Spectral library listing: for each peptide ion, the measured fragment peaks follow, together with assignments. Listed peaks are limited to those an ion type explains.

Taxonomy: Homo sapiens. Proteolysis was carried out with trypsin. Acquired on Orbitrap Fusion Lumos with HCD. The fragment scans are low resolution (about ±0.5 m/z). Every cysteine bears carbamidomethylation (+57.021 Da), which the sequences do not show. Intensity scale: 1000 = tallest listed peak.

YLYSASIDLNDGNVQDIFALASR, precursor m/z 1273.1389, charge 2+
(175.05 198) = y1
(249.16 523) = a2
(262.13 473) = y2
(277.10 567) = b2
(316.12 149) = y3-NH3
(333.15 797) = y3
(440.16 264) = b3
(446.21 534) = y4
(447.20 127) = y4 M+1
(509.26 184) = b4-H2O
(517.32 574) = y5
(518.28 189) = y5 M+1
(580.29 127) = b5-H2O
(598.29 126) = b5
(664.37 745) = y6
(665.35 344) = y6 M+1
(667.24 207) = b6-H2O
(777.38 554) = y7
(778.37 306) = y7 M+1
(892.45 373) = y8
(893.42 240) = y8 M+1
(1020.50 667) = y9
(1021.45 484) = y9 M+1
(1119.61 334) = y10
(1120.59 285) = y10 M+1
(1233.61 180) = y11
(1234.65 142) = y11 M+1
(1290.64 984) = y12
(1291.67 1000) = y12 M+1
(1405.65 483) = y13
(1406.70 532) = y13 M+1
(1519.67 837) = y14
(1520.73 939) = y14 M+1
(1632.77 421) = y15
(1730.72 153) = y16-NH3
(1731.74 178) = y16-NH3 M+1
(1747.80 987) = y16
(1860.87 240) = y17
(1861.85 293) = y17 M+1
(1947.92 361) = y18
(1948.91 463) = y18 M+1
Confidence in the match: secure, 99%

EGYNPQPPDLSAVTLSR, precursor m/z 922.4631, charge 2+
(175.12 21) = y1
(187.12 21) = b2
(244.11 16) = y2-H2O
(262.18 18) = y2
(332.11 28) = b3-H2O
(350.11 29) = b3
(446.15 58) = b4-H2O
(464.10 57) = b4
(465.12 16) = b4 M+1
(476.24 31) = y4
(529.95 44) = y10++
(543.16 29) = b5-H2O
(544.16 39) = b5-NH3
(561.29 40) = b5
(575.24 26) = y5
(578.45 469) = y11++
(646.32 20) = y6
(672.24 51) = b6-NH3
(689.29 55) = b6
(733.33 36) = y7
(734.36 16) = y7 M+1
(846.48 100) = y8
(847.48 42) = y8 M+1
(961.53 48) = y9
(962.45 18) = y9 M+1
(1058.49 118) = y10
(1059.53 66) = y10 M+1
(1138.51 41) = y11-NH3
(1139.61 25) = y11-NH3 M+1
(1155.62 1000) = y11
(1156.61 506) = y11 M+1
(1266.60 38) = y12-NH3
(1267.64 18) = y12-NH3 M+1
(1283.62 42) = y12
(1284.60 30) = y12 M+1
(1363.70 21) = y13-NH3
(1380.72 231) = y13
(1381.73 166) = y13 M+1
Confidence in the match: secure, 99%